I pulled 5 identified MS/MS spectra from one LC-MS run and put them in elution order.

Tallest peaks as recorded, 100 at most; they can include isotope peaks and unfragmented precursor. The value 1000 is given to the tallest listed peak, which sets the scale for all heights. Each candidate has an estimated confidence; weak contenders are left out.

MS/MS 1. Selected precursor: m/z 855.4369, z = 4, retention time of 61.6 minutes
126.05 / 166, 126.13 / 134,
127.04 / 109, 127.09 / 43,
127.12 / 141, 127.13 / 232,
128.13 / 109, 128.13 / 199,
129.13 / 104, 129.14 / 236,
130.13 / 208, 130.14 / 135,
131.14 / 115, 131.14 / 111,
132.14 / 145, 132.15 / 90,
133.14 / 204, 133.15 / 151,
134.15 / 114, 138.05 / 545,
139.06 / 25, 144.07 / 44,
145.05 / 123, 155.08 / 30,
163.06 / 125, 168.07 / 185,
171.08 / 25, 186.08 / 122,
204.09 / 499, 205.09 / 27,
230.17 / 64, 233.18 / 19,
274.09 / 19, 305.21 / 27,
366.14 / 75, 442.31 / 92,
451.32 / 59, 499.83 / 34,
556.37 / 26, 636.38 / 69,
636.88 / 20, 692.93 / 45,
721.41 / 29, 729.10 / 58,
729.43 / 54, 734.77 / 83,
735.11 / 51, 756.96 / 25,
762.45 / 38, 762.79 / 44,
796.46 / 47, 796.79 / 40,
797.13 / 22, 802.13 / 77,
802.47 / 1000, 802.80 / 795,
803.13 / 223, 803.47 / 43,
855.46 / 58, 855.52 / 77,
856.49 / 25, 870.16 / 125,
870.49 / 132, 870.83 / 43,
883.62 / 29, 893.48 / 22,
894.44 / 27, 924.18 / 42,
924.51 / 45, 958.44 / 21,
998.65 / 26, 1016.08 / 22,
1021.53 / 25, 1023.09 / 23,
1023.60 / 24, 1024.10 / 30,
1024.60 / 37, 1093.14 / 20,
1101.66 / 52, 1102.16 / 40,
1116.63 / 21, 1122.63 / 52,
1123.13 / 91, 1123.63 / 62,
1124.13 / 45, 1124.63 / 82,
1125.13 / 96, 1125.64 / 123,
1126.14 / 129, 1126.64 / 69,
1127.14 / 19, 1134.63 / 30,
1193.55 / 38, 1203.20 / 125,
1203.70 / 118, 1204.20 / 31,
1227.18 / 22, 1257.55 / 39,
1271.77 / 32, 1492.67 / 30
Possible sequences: {"(tmtpro)-N(HexNAc2Hex5)VTAQIC(cam)IDK(tmtpro)K(tmtpro)": "90%"}
Calculated monoisotopic mass: 3417.7252 Da; Bonds covered: 7 of 10
Explained peaks:
451.32,y1
883.62,y2
442.31,y2(2+)
998.65,y3
499.83,y3(2+)
556.37,y4(2+)
1271.77,y5
636.38,y5(2+)
692.93,y6(2+)
756.96,y7(2+)
138.05,oxonium HexNAc fragment
144.07,oxonium HexNAc fragment
168.07,oxonium HexNAc-2H2O
186.08,oxonium HexNAc-H2O
204.09,oxonium HexNAc
366.14,oxonium HexHexNAc
734.77,Y0(3+)
802.47,Y1(3+)
870.16,Y2(3+)
924.18,Y3(3+)
1101.66,Y0(2+)
1203.20,Y1(2+)
305.21,tag ion
126.13,tag reporter
127.12,tag reporter
127.13,tag reporter
128.13,tag reporter
128.13,tag reporter
129.13,tag reporter
129.14,tag reporter
130.13,tag reporter
130.14,tag reporter
131.14,tag reporter
131.14,tag reporter
132.14,tag reporter
132.15,tag reporter
133.14,tag reporter
133.15,tag reporter
134.15,tag reporter
139.06,oxonium HexNAc fragment iso1
205.09,oxonium HexNAc iso1
636.88,y5(2+) iso1
735.11,Y0(3+) iso1
802.80,Y1(3+) iso1
803.13,Y1(3+) iso2
803.47,Y1(3+) iso3
870.49,Y2(3+) iso1
870.83,Y2(3+) iso2
924.51,Y3(3+) iso1
1102.16,Y0(2+) iso1
1203.70,Y1(2+) iso1
1204.20,Y1(2+) iso2

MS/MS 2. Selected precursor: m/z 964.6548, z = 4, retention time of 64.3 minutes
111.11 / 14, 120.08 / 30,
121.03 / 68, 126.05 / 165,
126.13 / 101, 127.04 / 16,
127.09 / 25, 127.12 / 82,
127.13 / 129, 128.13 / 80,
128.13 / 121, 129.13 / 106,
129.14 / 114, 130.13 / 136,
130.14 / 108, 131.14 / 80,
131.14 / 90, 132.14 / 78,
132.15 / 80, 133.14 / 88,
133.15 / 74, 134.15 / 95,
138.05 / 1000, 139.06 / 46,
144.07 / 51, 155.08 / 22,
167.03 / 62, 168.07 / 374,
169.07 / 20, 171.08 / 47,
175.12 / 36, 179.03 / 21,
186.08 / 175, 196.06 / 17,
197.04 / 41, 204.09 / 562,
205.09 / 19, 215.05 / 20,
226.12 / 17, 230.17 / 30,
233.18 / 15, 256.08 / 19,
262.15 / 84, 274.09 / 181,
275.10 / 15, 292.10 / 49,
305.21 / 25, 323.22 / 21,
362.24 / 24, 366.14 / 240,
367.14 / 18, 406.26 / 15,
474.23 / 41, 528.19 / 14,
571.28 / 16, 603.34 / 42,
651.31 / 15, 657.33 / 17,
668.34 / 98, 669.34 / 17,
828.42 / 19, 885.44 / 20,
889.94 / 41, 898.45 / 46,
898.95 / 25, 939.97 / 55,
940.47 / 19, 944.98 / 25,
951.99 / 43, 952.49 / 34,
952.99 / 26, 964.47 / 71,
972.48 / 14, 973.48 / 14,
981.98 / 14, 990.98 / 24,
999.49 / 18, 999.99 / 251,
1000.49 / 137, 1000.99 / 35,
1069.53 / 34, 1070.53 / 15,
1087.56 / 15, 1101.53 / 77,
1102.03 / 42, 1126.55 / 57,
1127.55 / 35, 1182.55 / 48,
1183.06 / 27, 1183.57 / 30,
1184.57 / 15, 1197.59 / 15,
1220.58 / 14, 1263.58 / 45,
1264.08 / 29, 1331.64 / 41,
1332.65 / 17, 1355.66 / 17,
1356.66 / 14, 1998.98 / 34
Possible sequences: {"(tmtpro)-FENQTGFPPPDSR plus an N-glycan near 2060 Da; its composition is open": "90%"}
Explained peaks:
175.12,y1
262.15,y2
474.23,y4
571.28,y5
668.34,y6
973.48,y9
1101.53,y10
651.31,y6-17
138.05,oxonium HexNAc fragment
144.07,oxonium HexNAc fragment
168.07,oxonium HexNAc-2H2O
186.08,oxonium HexNAc-H2O
204.09,oxonium HexNAc
274.09,oxonium NeuAc-H2O
292.10,oxonium NeuAc
366.14,oxonium HexHexNAc
528.19,oxonium Hex2HexNAc
898.45,Y0(2+)
999.99,Y1(2+)
1182.55,Y3(2+)
1263.58,Y4(2+)
1998.98,Y1
120.08,immonium F
305.21,tag ion
126.13,tag reporter
127.12,tag reporter
127.13,tag reporter
128.13,tag reporter
128.13,tag reporter
129.13,tag reporter
129.14,tag reporter
130.13,tag reporter
130.14,tag reporter
131.14,tag reporter
131.14,tag reporter
132.14,tag reporter
132.15,tag reporter
133.14,tag reporter
133.15,tag reporter
134.15,tag reporter
139.06,oxonium HexNAc fragment iso1
169.07,oxonium HexNAc-2H2O iso1
205.09,oxonium HexNAc iso1
275.10,oxonium NeuAc-H2O iso1
367.14,oxonium HexHexNAc iso1
669.34,y6 iso1
898.95,Y0(2+) iso1
1000.49,Y1(2+) iso1
1000.99,Y1(2+) iso2
1183.06,Y3(2+) iso1
1183.57,Y3(2+) iso2
1264.08,Y4(2+) iso1

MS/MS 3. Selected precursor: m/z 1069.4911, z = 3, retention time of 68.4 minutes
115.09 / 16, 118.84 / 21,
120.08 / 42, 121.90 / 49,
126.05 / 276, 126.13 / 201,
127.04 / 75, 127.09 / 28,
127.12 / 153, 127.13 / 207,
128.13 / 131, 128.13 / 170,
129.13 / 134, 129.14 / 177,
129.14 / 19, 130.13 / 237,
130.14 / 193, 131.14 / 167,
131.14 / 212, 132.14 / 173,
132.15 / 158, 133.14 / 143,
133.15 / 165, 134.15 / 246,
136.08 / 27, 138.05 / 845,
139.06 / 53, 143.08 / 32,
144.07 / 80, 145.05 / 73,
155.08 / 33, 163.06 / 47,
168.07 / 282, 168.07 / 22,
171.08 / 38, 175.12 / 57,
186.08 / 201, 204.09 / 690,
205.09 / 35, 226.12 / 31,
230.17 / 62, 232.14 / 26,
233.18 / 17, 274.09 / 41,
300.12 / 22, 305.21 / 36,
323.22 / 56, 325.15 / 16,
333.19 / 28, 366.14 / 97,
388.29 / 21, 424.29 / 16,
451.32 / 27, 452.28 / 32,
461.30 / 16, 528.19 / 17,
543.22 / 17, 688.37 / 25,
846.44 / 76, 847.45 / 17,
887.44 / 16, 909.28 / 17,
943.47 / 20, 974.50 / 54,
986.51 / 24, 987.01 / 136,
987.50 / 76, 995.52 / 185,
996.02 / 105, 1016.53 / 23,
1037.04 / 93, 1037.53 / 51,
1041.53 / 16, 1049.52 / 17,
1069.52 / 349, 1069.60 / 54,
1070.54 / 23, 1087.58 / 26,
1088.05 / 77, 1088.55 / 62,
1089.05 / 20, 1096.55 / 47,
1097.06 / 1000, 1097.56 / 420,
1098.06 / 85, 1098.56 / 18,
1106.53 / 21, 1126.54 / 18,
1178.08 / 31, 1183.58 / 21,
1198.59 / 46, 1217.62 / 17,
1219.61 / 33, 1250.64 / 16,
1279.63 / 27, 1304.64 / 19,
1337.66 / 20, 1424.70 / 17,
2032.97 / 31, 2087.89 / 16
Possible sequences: {"(tmtpro)-FN(HexNAc2Hex5)SSYLQGTNQITGR": "90%"}
Calculated monoisotopic mass: 3205.4469 Da; Bonds covered: 11 of 14
Explained peaks:
175.12,y1
232.14,y2
333.19,y3
688.37,y6
846.44,y8
974.50,y9
1087.58,y10
1250.64,y11
1337.66,y12
1424.70,y13
452.28,b1
1016.53,b6
424.29,a1
138.05,oxonium HexNAc fragment
144.07,oxonium HexNAc fragment
168.07,oxonium HexNAc-2H2O
186.08,oxonium HexNAc-H2O
204.09,oxonium HexNAc
366.14,oxonium HexHexNAc
528.19,oxonium Hex2HexNAc
995.52,Y0(2+)
1097.06,Y1(2+)
1198.59,Y2(2+)
1279.63,Y3(2+)
120.08,immonium F
136.08,immonium Y
305.21,tag ion
126.13,tag reporter
127.12,tag reporter
127.13,tag reporter
128.13,tag reporter
128.13,tag reporter
129.13,tag reporter
129.14,tag reporter
129.14,tag reporter
130.13,tag reporter
130.14,tag reporter
131.14,tag reporter
131.14,tag reporter
132.14,tag reporter
132.15,tag reporter
133.14,tag reporter
133.15,tag reporter
134.15,tag reporter
139.06,oxonium HexNAc fragment iso1
205.09,oxonium HexNAc iso1
847.45,y8 iso1
996.02,Y0(2+) iso1
1097.56,Y1(2+) iso1
1098.06,Y1(2+) iso2
1098.56,Y1(2+) iso3

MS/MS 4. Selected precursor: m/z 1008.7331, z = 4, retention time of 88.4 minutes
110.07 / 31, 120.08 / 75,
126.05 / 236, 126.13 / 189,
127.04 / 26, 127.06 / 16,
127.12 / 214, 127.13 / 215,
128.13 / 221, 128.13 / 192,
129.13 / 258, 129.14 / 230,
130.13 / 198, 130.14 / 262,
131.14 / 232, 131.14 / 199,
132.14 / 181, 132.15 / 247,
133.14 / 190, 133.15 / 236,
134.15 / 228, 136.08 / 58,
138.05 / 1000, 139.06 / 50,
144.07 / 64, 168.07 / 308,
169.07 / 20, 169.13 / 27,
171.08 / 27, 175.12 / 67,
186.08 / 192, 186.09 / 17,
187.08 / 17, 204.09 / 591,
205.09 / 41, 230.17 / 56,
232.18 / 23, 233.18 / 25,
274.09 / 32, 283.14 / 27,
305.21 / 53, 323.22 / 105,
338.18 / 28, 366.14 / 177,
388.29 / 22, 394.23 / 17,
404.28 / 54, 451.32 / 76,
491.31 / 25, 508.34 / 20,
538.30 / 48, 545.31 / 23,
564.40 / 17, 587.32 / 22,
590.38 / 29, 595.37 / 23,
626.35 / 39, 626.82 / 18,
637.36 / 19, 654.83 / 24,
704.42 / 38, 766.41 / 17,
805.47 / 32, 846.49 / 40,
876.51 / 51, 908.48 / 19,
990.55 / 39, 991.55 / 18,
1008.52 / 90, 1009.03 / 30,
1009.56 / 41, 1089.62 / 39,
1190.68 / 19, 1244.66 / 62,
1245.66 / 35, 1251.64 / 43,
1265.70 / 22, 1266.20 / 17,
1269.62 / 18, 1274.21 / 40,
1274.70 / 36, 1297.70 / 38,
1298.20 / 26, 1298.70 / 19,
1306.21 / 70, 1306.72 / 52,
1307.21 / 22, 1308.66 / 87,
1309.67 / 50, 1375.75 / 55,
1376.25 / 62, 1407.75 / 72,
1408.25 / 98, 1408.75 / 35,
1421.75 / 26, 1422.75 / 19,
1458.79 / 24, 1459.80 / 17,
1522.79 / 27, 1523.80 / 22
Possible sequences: {"(tmtpro)-VSVNTAN(HexNAc3Hex5)VTLGPQLM(ox)EVTVYR at M+1": "90%"}
Calculated monoisotopic mass: 4029.9034 Da; Bonds covered: 16 of 20
Explained peaks:
175.12,y1
338.18,y2
538.30,y4
637.36,y5
766.41,y6
1251.64,y10
1308.66,y11
654.83,y11(2+)
1421.75,y12
1522.79,y13
404.28,b1
491.31,b2
590.38,b3
704.42,b4
805.47,b5
876.51,b6
990.55,b7
1089.62,b8
1190.68,b9
1244.66,y11-64
1458.79,y13-64
138.05,oxonium HexNAc fragment
144.07,oxonium HexNAc fragment
168.07,oxonium HexNAc-2H2O
186.08,oxonium HexNAc-H2O
204.09,oxonium HexNAc
366.14,oxonium HexHexNAc
1306.21,Y0(2+)
1407.75,Y1(2+)
186.09,int AN
283.14,int GPQ
136.08,immonium Y
305.21,tag ion
126.13,tag reporter
127.12,tag reporter
127.13,tag reporter
128.13,tag reporter
128.13,tag reporter
129.13,tag reporter
129.14,tag reporter
130.13,tag reporter
130.14,tag reporter
131.14,tag reporter
131.14,tag reporter
132.14,tag reporter
132.15,tag reporter
133.14,tag reporter
133.15,tag reporter
134.15,tag reporter
139.06,oxonium HexNAc fragment iso1
169.07,oxonium HexNAc-2H2O iso1
187.08,oxonium HexNAc-H2O iso1
205.09,oxonium HexNAc iso1
991.55,b7 iso1
1245.66,y11-64 iso1
1306.72,Y0(2+) iso1
1307.21,Y0(2+) iso2
1309.67,y11 iso1
1408.25,Y1(2+) iso1
1408.75,Y1(2+) iso2
1422.75,y12 iso1
1459.80,y13-64 iso1
1523.80,y13 iso1

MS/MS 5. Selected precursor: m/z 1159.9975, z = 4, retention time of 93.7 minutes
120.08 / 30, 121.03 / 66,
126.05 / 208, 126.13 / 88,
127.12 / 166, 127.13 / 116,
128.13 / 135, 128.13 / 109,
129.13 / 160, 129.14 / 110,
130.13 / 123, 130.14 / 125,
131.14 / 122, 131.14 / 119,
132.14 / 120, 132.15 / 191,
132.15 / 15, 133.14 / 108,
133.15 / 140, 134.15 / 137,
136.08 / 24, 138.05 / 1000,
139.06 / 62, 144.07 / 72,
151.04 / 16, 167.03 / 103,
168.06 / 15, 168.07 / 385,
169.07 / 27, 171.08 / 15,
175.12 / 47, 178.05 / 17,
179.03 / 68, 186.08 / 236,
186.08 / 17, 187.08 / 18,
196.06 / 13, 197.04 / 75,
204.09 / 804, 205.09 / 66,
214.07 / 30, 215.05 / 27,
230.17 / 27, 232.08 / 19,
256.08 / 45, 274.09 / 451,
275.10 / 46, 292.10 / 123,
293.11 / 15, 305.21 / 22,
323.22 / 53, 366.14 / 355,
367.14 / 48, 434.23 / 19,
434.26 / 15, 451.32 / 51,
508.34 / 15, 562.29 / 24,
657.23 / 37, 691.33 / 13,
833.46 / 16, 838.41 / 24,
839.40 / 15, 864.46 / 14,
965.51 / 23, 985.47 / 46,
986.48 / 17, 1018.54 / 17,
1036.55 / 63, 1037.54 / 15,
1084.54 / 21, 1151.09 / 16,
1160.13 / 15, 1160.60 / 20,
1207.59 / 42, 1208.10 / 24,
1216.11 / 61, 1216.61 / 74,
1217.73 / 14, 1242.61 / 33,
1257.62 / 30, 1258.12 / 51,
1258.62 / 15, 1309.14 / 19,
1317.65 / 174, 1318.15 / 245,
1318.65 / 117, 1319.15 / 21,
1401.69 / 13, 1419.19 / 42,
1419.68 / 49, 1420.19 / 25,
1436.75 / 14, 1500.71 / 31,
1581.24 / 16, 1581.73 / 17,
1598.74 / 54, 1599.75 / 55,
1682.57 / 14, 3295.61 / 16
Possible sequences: {"(tmtpro)-EN(HexNAc4Hex5NeuAc2)LTAPGSDSAVFFEQGTTR at M+1": "90%"}
Calculated monoisotopic mass: 4634.9712 Da; Bonds covered: 10 of 19
Explained peaks:
175.12,y1
434.23,y4
562.29,y5
691.33,y6
838.41,y7
985.47,y8
1084.54,y9
1242.61,y11
1598.74,y15
434.26,b1
833.46,b5
138.05,oxonium HexNAc fragment
144.07,oxonium HexNAc fragment
168.07,oxonium HexNAc-2H2O
186.08,oxonium HexNAc-H2O
204.09,oxonium HexNAc
274.09,oxonium NeuAc-H2O
292.10,oxonium NeuAc
366.14,oxonium HexHexNAc
657.23,oxonium HexHexNAcNeuAc
1216.11,Y0(2+)
1317.65,Y1(2+)
1419.19,Y2(2+)
1581.24,Y4(2+)
120.08,immonium F
305.21,tag ion
126.13,tag reporter
127.12,tag reporter
127.13,tag reporter
128.13,tag reporter
128.13,tag reporter
129.13,tag reporter
129.14,tag reporter
130.13,tag reporter
130.14,tag reporter
131.14,tag reporter
131.14,tag reporter
132.14,tag reporter
132.15,tag reporter
132.15,tag reporter
133.14,tag reporter
133.15,tag reporter
134.15,tag reporter
139.06,oxonium HexNAc fragment iso1
169.07,oxonium HexNAc-2H2O iso1
187.08,oxonium HexNAc-H2O iso1
205.09,oxonium HexNAc iso1
275.10,oxonium NeuAc-H2O iso1
293.11,oxonium NeuAc iso1
367.14,oxonium HexHexNAc iso1
839.40,y7 iso1
986.48,y8 iso1
1216.61,Y0(2+) iso1
1318.15,Y1(2+) iso1
1318.65,Y1(2+) iso2
1319.15,Y1(2+) iso3
1419.68,Y2(2+) iso1
1420.19,Y2(2+) iso2
1581.73,Y4(2+) iso1
1599.75,y15 iso1

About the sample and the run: Taxon: Homo sapiens. For digestion, trypsin was used. Fragment spectra were generated by HCD and measured on Orbitrap Exploris 480.